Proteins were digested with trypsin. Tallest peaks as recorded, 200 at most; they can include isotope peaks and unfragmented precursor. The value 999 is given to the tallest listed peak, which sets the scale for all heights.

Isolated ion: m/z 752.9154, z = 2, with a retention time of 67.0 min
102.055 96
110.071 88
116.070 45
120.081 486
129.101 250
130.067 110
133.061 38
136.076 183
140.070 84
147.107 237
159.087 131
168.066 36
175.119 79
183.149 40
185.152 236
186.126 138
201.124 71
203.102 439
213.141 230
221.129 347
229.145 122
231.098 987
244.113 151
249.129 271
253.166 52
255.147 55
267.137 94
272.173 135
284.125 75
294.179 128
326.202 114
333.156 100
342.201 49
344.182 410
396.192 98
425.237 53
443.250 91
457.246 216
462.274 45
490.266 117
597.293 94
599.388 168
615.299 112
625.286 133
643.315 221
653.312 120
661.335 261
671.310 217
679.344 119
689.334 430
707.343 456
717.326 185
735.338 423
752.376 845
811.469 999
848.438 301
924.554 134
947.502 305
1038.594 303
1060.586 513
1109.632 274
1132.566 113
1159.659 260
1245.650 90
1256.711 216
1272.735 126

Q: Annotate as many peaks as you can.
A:
175.12 y1 +R
272.17 y2 +P
599.39 y5 +TLL
811.47 y7 +PD
924.55 y8 +L
1038.59 y9 +N
1109.63 y10 +A
1256.71 y11 +F
396.19 b3 +TFF
255.15 y2-NH3
221.13 a2
333.16 internal FAN
443.25 internal DTLL
120.08 immonium F

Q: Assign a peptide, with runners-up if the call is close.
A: TFFANLPDTLLPR - 90%

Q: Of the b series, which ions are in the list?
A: b3.

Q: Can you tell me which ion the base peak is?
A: m/z 811.469 is y7: the last 7 residues (PDTLLPR), charge 1+.